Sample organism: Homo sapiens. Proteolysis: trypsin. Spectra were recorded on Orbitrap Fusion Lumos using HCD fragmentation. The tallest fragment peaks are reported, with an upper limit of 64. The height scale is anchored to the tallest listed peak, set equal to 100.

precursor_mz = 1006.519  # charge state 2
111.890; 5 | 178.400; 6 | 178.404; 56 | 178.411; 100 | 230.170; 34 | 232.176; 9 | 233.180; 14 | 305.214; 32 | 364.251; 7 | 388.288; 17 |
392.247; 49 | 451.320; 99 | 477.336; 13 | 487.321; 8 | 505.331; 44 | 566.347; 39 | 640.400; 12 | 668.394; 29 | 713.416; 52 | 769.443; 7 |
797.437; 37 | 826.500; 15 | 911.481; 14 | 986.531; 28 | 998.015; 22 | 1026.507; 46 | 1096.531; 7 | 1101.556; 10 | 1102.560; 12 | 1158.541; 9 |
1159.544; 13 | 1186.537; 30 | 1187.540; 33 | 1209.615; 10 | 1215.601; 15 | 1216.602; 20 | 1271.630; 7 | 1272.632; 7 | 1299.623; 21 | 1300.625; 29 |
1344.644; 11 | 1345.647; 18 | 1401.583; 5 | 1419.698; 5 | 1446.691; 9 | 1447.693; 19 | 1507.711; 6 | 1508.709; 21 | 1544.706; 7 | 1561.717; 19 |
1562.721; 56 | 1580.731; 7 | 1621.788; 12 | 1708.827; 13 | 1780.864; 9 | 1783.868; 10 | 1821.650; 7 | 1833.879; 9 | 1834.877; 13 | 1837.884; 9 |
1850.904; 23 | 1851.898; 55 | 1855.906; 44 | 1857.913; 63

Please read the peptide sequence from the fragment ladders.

The 2+ precursor ion, m/z 1006.519, has neutral mass 2011.023 Da.

From the C-terminus, the y series, with water plus one proton (19.018) as its origin:
y1 451.320: +432.302 = K(+304.21)
y2 566.347: +115.027 = D
y3 713.416: +147.069 = F
y4 826.500: +113.084 = L/I
y5 986.531: +160.031 = C(+57.02)
y6 1101.556: +115.025 = D
y7 1215.601: +114.045 = N
y8 1344.644: +129.043 = E
y9 1507.711: +163.067 = Y
MH+ exceeds the last y ion by 504.32, corresponding to perhaps L/I + S, or T + V, after taking off the terminal +304.21 (order unknown)

b ladder (N-terminus first), start = proton (1.007):
b1 392.247: +391.240 = S with the terminal +304.21
b2 505.331: +113.084 = L/I
b3 668.394: +163.063 = Y
b4 797.437: +129.043 = E
b5 911.481: +114.044 = N
b6 1026.507: +115.026 = D
b7 1186.537: +160.030 = C(+57.02)
b8 1299.623: +113.086 = L/I
b9 1446.691: +147.068 = F
b10 1561.717: +115.026 = D
End of the b ladder to MH+ - H2O: 432.30 = K(+304.21)

The matching peptide is [+304.2071]-SLYENDC[+57.0215]IFDK[+304.2071]; 2011.022 Da is its calculated mass. These steps cannot tell L from I.

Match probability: 0.99
Peak annotations: cleaved tag (305.21), a1 (364.25), b1 (392.25), y1 (451.32), a2 (477.34), b2-H2O (487.32), b2 (505.33), y2 (566.35), a3 (640.40), b3 (668.39), y3 (713.42), a4 (769.44), b4 (797.44), y4 (826.50), b5 (911.48), y5 (986.53), parent-NH3²⁺ (998.02), b6 (1026.51), y6 (1101.56), y6 iso1 (1102.56), a7 (1158.54), a7 iso1 (1159.54), b7 (1186.54), b7 iso1 (1187.54), y7 (1215.60), y7 iso1 (1216.60), a8 (1271.63), a8 iso1 (1272.63), b8 (1299.62), b8 iso1 (1300.63), y8 (1344.64), y8 iso1 (1345.65), b9 (1446.69), y9 (1507.71), b10 (1561.72)